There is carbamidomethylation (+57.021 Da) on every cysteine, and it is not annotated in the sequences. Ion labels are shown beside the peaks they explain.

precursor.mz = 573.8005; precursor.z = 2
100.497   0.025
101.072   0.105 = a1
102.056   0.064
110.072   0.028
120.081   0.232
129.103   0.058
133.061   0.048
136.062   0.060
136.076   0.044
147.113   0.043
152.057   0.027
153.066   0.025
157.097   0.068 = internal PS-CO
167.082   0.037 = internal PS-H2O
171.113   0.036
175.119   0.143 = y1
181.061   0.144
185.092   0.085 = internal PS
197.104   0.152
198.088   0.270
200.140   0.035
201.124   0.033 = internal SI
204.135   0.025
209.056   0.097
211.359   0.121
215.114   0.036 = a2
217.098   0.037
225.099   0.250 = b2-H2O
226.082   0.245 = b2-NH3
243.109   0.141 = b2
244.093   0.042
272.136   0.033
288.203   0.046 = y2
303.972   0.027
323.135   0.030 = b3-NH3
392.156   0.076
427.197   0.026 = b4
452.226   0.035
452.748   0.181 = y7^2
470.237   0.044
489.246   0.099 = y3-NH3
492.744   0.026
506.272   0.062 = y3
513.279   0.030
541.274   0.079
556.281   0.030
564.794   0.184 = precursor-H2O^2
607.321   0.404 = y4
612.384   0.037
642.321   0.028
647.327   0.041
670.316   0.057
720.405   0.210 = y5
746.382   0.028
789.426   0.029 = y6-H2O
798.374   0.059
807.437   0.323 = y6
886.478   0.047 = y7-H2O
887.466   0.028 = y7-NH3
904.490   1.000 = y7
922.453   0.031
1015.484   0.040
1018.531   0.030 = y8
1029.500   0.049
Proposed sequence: QNPSITW[+31.9898]IR 90%
Molecular formula: C50H79N15O16; Theoretical neutral mass: 1145.5829 Da; Mass error: +3.1 ppm; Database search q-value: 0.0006; Protein's organism: Mus musculus; Residues the ladder does not order: none

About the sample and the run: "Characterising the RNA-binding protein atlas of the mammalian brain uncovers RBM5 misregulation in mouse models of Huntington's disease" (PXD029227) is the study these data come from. Source organism: Mus musculus. Proteolytic enzyme: trypsin. MS2 fragmentation method: HCD.